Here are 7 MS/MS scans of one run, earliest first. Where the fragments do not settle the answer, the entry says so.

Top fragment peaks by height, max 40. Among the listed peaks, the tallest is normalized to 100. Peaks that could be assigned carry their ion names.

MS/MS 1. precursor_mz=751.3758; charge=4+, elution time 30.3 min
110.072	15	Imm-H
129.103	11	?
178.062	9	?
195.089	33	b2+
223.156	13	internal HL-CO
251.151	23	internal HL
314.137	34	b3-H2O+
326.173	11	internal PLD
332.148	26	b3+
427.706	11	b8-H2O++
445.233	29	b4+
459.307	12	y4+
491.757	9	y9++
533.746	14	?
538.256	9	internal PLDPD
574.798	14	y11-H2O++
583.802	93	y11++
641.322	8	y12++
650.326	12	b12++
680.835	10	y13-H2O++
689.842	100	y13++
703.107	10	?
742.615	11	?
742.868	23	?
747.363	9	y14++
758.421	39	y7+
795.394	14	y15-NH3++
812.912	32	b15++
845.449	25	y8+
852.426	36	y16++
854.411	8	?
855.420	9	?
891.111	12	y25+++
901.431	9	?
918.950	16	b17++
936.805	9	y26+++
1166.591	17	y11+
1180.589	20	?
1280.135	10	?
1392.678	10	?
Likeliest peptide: GHHLPSENLGKEPLDPDPSHSPSDKVGR (90%)
Molecular formula: C128H200N40O44; Theoretical neutral mass: 3001.4642 Da; From protein: Torsin-1A-interacting protein 2 (TOR1AIP2, Q8NFQ8); Organism: Homo sapiens; Residues the ladder does not order: G1-H2, P5-E12, P13-L14, P18-S19, P22-D24, K25-R28

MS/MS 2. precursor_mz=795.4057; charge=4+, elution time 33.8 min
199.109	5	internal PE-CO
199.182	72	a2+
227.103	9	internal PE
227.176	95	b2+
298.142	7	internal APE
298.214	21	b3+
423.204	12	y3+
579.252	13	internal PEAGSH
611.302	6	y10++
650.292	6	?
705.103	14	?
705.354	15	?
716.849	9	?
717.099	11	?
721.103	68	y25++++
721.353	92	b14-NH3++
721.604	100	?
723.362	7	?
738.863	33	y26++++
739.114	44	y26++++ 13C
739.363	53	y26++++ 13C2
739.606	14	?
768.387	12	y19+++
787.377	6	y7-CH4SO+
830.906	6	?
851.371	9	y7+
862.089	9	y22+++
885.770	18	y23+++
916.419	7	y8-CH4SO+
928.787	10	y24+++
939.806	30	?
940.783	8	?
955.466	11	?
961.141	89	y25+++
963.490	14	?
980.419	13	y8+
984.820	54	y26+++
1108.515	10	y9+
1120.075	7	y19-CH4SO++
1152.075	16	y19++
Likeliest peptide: LLAPEAGSHPQQTQKLEEIKENAQDTM[+15.9949]R (90%)
Molecular formula: C133H220N40O48S; Theoretical neutral mass: 3177.5724 Da; From protein: Torsin-1A-interacting protein 2 (TOR1AIP2, Q8NFQ8); Organism: Homo sapiens; Residues the ladder does not order: G7-H9, P10-E18, N22-D25, T26-R28

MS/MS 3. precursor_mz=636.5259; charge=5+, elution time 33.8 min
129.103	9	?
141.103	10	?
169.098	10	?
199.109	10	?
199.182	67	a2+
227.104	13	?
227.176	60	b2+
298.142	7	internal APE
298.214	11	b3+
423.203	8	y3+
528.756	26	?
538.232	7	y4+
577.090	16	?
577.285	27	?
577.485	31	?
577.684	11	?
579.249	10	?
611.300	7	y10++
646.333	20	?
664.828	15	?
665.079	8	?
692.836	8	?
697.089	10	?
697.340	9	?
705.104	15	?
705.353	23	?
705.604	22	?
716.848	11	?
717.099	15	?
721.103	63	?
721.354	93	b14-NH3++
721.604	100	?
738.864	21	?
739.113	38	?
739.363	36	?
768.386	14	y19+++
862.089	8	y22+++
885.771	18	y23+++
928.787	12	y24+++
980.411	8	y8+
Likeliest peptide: LLAPEAGSHPQQTQKLEEIKENAQDTM[+15.9949]R (90%)
Molecular formula: C133H220N40O48S; Theoretical neutral mass: 3177.5724 Da; From protein: Torsin-1A-interacting protein 2 (TOR1AIP2, Q8NFQ8); Organism: Homo sapiens; Residues the ladder does not order: G7-H9, P10-E18, I19-K20, E21-Q24, T26-R28

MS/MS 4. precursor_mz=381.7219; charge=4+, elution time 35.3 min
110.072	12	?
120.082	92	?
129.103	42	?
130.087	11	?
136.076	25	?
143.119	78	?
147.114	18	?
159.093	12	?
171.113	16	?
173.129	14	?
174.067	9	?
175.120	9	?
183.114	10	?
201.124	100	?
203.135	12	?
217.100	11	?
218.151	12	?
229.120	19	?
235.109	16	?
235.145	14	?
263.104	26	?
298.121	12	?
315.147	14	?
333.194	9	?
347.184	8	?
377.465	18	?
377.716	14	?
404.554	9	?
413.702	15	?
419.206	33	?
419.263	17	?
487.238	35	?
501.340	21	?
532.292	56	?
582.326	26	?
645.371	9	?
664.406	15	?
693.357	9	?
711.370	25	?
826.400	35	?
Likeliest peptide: no reliable match

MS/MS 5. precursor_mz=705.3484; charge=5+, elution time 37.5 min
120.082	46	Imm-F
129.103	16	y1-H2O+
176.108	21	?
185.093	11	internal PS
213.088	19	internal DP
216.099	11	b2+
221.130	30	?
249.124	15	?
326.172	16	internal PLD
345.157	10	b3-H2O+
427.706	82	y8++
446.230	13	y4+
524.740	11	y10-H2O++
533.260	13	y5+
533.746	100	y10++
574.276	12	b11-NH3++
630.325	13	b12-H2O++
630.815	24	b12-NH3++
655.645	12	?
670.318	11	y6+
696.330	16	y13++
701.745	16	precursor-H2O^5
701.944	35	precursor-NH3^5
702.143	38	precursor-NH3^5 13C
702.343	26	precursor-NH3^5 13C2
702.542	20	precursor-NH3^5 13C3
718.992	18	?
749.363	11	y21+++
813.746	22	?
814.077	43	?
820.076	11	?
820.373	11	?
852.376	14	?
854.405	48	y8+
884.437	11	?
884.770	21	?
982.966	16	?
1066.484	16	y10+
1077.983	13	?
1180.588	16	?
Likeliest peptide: QSFLDGGKGHHLPSENLGKEPLDPDPSHSPSDK (90%)
Molecular formula: C152H232N44O53; Theoretical neutral mass: 3521.6811 Da; From protein: Torsin-1A-interacting protein 2 (TOR1AIP2, Q8NFQ8); Organism: Homo sapiens; Residues the ladder does not order: Q1-S2, F3-L12, P13-E20, P21-D23, P24-D25, P26-S27, P30-K33

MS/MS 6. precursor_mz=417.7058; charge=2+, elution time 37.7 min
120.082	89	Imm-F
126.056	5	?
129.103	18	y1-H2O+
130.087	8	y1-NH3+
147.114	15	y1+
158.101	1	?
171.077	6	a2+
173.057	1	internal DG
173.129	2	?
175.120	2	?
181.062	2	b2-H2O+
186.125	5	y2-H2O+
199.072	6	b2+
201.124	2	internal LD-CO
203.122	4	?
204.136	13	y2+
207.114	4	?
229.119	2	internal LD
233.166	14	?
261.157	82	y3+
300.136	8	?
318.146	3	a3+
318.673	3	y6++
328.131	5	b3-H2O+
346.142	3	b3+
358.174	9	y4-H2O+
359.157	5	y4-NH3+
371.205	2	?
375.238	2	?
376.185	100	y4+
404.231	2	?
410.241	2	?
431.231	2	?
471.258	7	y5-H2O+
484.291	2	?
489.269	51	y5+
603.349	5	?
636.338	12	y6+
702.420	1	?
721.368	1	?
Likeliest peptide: [-17.0265]-QSFLDGGK (99%)
Molecular formula: C37H55N9O13; Theoretical neutral mass: 833.3919 Da; From protein: Torsin-1A-interacting protein 2 (TOR1AIP2, Q8NFQ8); Organism: Homo sapiens; Residues the ladder does not order: Q1-S2

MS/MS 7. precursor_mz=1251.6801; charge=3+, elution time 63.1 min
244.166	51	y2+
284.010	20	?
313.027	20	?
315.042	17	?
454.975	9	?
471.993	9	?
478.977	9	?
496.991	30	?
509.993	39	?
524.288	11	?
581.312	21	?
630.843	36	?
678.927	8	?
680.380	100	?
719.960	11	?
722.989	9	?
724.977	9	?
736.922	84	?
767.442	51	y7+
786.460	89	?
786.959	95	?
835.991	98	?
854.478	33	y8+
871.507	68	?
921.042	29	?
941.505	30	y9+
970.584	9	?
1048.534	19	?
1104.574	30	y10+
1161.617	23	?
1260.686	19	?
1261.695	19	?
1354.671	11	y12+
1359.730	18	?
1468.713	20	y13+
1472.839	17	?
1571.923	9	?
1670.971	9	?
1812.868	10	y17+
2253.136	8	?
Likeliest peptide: [+42.0106]-GFWSYGPVILVVLVVAVVASSVNSYYSSPAQQVPK (60%) / other (40%)

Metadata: The sample was prepared from Homo sapiens. Peptides were generated by digestion with trypsin. The method of fragmentation was HCD.